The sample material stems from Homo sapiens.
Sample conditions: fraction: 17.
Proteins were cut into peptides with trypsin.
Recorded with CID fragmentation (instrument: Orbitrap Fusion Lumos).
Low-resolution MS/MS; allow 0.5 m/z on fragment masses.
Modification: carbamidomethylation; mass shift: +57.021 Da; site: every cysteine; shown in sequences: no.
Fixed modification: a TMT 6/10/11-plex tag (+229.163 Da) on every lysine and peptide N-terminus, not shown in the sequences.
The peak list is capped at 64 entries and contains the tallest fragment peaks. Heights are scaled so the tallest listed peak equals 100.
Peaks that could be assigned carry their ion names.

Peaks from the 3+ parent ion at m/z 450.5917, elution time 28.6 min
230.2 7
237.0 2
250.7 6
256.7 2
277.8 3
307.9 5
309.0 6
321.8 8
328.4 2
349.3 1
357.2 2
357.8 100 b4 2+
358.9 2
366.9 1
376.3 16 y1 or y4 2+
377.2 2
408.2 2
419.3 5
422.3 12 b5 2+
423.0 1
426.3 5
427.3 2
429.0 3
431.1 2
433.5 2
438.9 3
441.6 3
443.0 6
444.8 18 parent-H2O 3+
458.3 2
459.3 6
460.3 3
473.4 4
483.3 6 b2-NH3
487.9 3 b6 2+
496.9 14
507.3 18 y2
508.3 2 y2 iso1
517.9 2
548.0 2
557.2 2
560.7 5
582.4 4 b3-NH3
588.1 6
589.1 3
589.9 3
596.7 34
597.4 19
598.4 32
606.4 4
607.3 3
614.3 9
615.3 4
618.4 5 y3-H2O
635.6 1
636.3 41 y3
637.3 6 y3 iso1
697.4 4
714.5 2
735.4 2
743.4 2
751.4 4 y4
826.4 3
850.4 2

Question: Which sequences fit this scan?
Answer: NRVDEMK (99%)

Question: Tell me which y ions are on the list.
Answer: y2, y3 and y4.